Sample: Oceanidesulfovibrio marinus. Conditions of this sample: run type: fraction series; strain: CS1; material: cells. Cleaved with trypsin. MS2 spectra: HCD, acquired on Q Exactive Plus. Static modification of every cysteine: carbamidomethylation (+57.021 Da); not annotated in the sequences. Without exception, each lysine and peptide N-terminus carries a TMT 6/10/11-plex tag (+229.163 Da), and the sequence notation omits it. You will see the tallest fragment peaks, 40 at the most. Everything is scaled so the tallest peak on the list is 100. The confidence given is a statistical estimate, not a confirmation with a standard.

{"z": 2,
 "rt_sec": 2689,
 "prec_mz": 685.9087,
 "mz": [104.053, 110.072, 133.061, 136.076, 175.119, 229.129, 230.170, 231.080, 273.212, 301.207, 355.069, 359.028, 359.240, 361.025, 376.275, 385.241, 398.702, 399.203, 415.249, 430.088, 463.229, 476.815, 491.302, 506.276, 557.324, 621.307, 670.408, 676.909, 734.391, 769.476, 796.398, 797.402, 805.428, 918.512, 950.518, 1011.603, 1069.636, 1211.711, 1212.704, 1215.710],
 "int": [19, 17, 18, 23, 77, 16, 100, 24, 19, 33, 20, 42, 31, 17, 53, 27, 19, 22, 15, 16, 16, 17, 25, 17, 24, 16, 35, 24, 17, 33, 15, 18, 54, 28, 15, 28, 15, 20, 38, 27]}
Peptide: FEATGFLK, 0.90
Modifications: only the fixed ones | Formula: C60[13C]8H105N11[15N]2O16 | Explained intensity: 18% | Backbone bonds with an ion: 2 of 7 | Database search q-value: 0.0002 | Species: Oceanidesulfovibrio marinus | Residues whose order the peaks leave open: F1-E2, A3-L7
Ions assigned:
376.275 → y1
506.276 → b2
676.909 → prec-H2O++
230.170 → tag ion
Probable co-eluting peptide: ANAAIVLEIAR, charge 2, m/z 685.42; its peaks: y1 175.119, y3 359.240, b2 415.249, b4 557.324, b5 670.408, b6 769.476, b8 1011.603, y10 1069.636